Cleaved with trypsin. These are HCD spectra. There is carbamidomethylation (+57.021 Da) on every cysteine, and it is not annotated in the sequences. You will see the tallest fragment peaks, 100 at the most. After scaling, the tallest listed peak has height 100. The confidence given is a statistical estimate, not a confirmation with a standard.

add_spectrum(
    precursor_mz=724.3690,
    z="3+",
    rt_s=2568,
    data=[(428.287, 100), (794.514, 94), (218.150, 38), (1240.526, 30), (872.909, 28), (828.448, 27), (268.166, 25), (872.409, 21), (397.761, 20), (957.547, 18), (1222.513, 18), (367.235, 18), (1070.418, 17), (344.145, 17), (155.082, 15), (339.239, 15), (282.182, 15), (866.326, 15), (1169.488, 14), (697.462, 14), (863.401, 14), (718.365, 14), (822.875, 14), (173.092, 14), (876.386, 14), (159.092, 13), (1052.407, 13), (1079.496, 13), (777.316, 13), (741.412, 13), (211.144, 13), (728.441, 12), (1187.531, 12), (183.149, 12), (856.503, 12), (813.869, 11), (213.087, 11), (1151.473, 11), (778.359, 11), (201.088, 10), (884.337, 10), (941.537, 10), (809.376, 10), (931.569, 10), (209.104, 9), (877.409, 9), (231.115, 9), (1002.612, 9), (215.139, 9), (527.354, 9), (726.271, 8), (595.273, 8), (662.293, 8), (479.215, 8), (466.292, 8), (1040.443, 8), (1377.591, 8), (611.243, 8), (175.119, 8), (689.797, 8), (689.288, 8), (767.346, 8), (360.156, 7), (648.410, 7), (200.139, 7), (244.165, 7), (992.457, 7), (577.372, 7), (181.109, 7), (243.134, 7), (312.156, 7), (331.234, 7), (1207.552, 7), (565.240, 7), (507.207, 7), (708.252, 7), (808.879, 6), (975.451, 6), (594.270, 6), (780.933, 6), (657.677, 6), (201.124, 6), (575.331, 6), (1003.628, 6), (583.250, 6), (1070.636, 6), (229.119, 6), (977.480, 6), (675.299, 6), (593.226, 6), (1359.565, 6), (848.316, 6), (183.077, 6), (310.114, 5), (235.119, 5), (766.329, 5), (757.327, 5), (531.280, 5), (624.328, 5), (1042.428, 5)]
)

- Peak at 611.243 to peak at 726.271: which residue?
  The step is 115.028; aspartate (D) has residue mass 115.027 and matches it.

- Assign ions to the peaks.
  {"y2": 218.150, "y3": 331.234, "y4": 428.287, "y5": 527.354, "y7": 697.462, "y8": 794.514, "y8²⁺": 397.761, "y9": 931.569, "y9²⁺": 466.292, "y10": 1002.612, "y15²⁺": 780.933, "y19³⁺": 657.677, "b2": 201.088, "b6": 611.243, "b7": 726.271, "b9": 884.337, "b10": 1070.418, "b11": 1169.488, "b12": 1240.526, "b13": 1377.591, "b15²⁺": 766.329, "b16²⁺": 822.875, "b17²⁺": 872.409, "b19²⁺": 977.480, "y2-H2O": 200.139, "y2-NH3": 201.124, "b2-H2O": 183.077, "b9-H2O": 866.326, "b10-H2O": 1052.407, "b11-H2O": 1151.473, "b12-H2O": 1222.513, "b13-H2O": 1359.565, "b15-H2O²⁺": 757.327, "b16-H2O²⁺": 813.869, "b17-H2O²⁺": 863.401, "a2": 173.092, "a6": 583.250, "a10": 1042.428, "parent-H2O³⁺": 718.365, "PG internal": 155.082, "AH-CO internal": 181.109, "PL-CO internal": 183.149, "AH internal": 209.104, "PL internal": 211.144, "HP internal": 235.119, "PGL internal": 268.166, "PLA internal": 282.182, "DGH internal": 310.114, "PGLV internal": 367.235, "PGLVPL internal": 577.372, "imm. W": 159.092, "b17²⁺ isotope": 872.909}

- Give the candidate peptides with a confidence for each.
  EATDGHDGTWVAHPGLVPLAK (confidence 0.99)
Likely co-fragmented peptide: IDDYISPITGEPK, 2+, precursor 724.37. Ions: b2 229.119, y2 244.165, b3 344.145, b4 507.207, y5 531.280, y7 741.412, y8 828.448, y9 941.537